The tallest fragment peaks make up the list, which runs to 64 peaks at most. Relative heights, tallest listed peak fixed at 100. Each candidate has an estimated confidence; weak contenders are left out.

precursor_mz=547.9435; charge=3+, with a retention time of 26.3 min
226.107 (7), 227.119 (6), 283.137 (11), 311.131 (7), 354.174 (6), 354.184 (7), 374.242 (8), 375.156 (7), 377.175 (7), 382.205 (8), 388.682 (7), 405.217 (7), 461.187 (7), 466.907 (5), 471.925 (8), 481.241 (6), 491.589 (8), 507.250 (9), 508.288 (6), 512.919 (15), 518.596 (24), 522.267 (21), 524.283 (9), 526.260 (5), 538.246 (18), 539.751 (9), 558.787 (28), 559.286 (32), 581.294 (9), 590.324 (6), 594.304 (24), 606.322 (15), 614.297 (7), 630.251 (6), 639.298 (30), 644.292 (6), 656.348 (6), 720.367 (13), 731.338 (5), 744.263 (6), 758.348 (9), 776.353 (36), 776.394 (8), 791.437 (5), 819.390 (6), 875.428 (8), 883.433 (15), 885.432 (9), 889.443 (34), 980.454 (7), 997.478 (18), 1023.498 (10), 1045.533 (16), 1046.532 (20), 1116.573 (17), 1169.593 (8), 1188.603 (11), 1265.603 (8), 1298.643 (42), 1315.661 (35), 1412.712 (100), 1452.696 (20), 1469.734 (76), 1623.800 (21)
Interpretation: ATGPQAAGVIHTDFEK
Conf.: 0.99
Modified residues: none | Elemental formula: C72H112N20O24 | Calculated mass: 1640.8158 Da | Share of listed intensity explained: 61% | Cleavages seen: 10 of 15 | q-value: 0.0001 | Observed mass: 1640.809 Da
Matched peaks:
* 283.137 = int(GPQ)
* 354.174 = int(GPQA)
* 388.682 = y6++
* 405.217 = y3-H2O
* 524.283 = int(PQAAGV)
* 526.260 = b6
* 538.246 = y4
* 558.787 = y10++
* 559.286 = y10++ isotope
* 594.304 = y11++
* 639.298 = y5
* 758.348 = y6-H2O
* 776.353 = y6
* 889.443 = y7
* 1045.533 = y9
* 1046.532 = y9 isotope
* 1116.573 = y10
* 1169.593 = y11-H2O
* 1298.643 = y12-NH3
* 1315.661 = y12
* 1412.712 = y13
* 1452.696 = y14-NH3
* 1469.734 = y14

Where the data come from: The material is from Caulobacter vibrioides NA1000. The sample: strain: NA1000; medium: PYE. Protease used: trypsin. MS instrument: timsTOF Pro.